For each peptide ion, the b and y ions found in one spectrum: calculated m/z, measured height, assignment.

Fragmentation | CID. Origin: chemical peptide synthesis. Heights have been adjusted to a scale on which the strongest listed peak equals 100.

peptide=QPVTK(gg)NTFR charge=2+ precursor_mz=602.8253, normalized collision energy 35
175.119 6 y1+
226.119 2 b2+
322.187 13 y2+
325.187 2 b3+
390.212 2 y5++
391.711 1 b6++
423.235 15 y3+
426.235 3 b4+
440.735 86 y6++
442.235 2 b7++
490.270 28 y7++
537.278 100 y4+
538.796 19 y8++
668.373 2 b5+
779.416 17 y5+
782.416 2 b6+
880.464 15 y6+
883.463 1 b7+
979.532 4 y7+
1030.532 1 b8+
1076.585 1 y8+

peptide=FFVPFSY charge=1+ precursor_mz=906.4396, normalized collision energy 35
416.182 2 y3+
513.234 100 y4+
612.303 9 y5+
638.334 5 b5+
725.366 16 b6+

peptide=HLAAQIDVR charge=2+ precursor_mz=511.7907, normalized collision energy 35
175.119 8 y1+
251.150 42 b2+
251.653 5 y4++
274.187 89 y2+
322.187 6 b3+
375.201 2 b7++
389.214 3 y3+
393.224 5 b4+
424.735 2 b8++
443.261 3 y8++
502.298 37 y4+
521.283 3 b5+
630.357 7 y5+
634.367 5 b6+
701.394 19 y6+
749.394 97 b7+
772.431 100 y7+
848.462 3 b8+
885.515 15 y8+

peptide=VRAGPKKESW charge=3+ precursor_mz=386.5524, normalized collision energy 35
205.097 28 y1+
241.148 5 b5++
256.177 12 b2+
292.129 9 y2+
305.195 5 b6++
327.214 7 b3+
369.243 35 b7++
416.222 5 y7++
433.764 51 b8++
451.740 9 y8++
477.280 100 b9++
481.288 5 b5+
529.791 21 y9++
549.267 14 y4+
609.383 26 b6+
677.362 2 y5+
737.478 5 b7+

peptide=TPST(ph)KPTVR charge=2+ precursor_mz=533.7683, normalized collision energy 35
175.119 12 y1+
199.108 10 b2+
274.187 70 y2+
286.140 4 b3+
298.128 1 b5++
300.695 1 y5++
346.654 3 b6++
375.235 1 y3+
391.202 3 y6++
397.178 2 b7++
434.718 100 y7++
446.712 4 b8++
467.154 15 b4+
472.288 10 y4+
483.244 39 y8++
595.249 4 b5+
600.383 5 y5+
692.302 13 b6+
781.397 12 y6+
793.349 7 b7+
868.429 18 y7+
892.418 10 b8+

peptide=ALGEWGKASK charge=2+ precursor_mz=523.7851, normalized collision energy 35
185.128 12 b2+
234.145 4 y2+
242.150 7 b3+
305.182 8 y3+
338.692 7 y6++
371.193 8 b4+
371.698 3 b7++
403.214 2 y7++
431.725 100 y8++
433.277 5 y4+
488.267 33 y9++
490.298 25 y5+
557.272 6 b5+
614.293 2 b6+
676.378 53 y6+
742.388 5 b7+
805.420 8 y7+
813.425 9 b8+
862.442 81 y8+
900.457 12 b9+